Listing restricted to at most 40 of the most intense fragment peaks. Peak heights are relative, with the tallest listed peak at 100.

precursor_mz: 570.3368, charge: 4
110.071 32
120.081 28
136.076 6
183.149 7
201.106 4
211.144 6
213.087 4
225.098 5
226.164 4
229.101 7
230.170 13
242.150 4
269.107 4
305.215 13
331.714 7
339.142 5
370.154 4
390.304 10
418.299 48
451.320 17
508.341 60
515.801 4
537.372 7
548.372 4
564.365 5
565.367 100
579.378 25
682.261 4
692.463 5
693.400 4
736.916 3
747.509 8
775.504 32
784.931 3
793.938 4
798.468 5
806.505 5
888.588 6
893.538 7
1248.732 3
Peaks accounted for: 451.320 = y(1), 226.164 = y(1)(2+), 508.341 = y(2), 579.378 = y(3), 692.463 = y(4), 806.505 = y(5), 893.538 = y(6), 515.801 = y(7)(2+), 418.299 = b(1), 565.367 = b(2), 775.504 = b(4), 888.588 = b(5), 1248.732 = b(8), 693.400 = b(9)(2+), 736.916 = b(10)(2+), 793.938 = b(11)(2+), 784.931 = b(11)-H2O(2+), 390.304 = a(1), 537.372 = a(2), 747.509 = a(4), 183.149 = internal PL-CO, 211.144 = internal PL, 225.098 = internal HS, 242.150 = internal IQ, 269.107 = internal MH, 339.142 = internal HSN, 370.154 = internal TMH, 110.071 = Imm-H, 120.081 = Imm-F, 305.215 = whole tag
Possible identities:
- [+304.2071]-LFPLIQTMHSNLAGK[+304.2071] [0.99]
Modified residues: a TMTpro tag on the N-terminus and a TMTpro tag on K15 | Formula: C92[13C]14H174N22[15N]4O26S | Mass error: +0.7 ppm | Explained intensity: 89% | Cleavages seen: 11 of 14 | From protein: Polyadenylate-binding protein 4 (PABPC4, Q13310) | Protein positions: 575-589 | Order taken from the database: P3-L4, Q6-M8

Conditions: Organism(s): Homo sapiens. The digestion used trypsin. Which instrument and fragmentation? Orbitrap Exploris 480 and HCD.